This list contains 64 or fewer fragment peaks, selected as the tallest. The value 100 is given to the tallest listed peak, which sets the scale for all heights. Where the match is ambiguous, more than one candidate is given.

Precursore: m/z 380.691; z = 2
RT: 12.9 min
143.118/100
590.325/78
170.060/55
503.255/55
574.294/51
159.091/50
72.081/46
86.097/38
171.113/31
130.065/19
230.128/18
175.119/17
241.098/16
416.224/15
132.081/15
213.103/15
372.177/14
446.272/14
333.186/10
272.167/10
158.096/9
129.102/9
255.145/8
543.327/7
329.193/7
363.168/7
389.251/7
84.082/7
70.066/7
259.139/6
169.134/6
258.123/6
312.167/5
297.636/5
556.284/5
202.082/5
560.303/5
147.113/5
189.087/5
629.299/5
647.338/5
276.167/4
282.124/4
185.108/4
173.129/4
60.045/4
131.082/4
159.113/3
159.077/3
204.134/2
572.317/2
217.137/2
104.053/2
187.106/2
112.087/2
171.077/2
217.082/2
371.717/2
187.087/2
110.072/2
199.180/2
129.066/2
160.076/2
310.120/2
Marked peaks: immonium S (60.05) | immonium P (70.07) | immonium R-NH3 (112.09) | immonium W (159.09) | y1 (175.12) | a2 (230.13) | y2-NH3 (255.15) | b2 (258.12) | y2 (272.17) | y3-NH3 (312.17) | y3 (329.19) | p-NH3++ (372.18) | y4 (416.22) | y5 (503.26) | y6-H2O (556.28) | y6 (574.29)
Proposed sequence: WASSGPR
ID confidence: very strong
Modified residues: none
Elemental formula: C33H49N11O10
Theoretical neutral mass: 759.3664 Da
Bond coverage: 6 of 6
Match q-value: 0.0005
From protein: Fumarate hydratase class II (fumC, Q0RCP9)
Taxon: Frankia alni
Observed mass: 759.367 Da
Residues whose order the peaks leave open: none

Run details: The sample originates from Frankia alni. The sample: strain: ACN14a. Proteolytic enzyme: trypsin. Acquired on Q Exactive HF.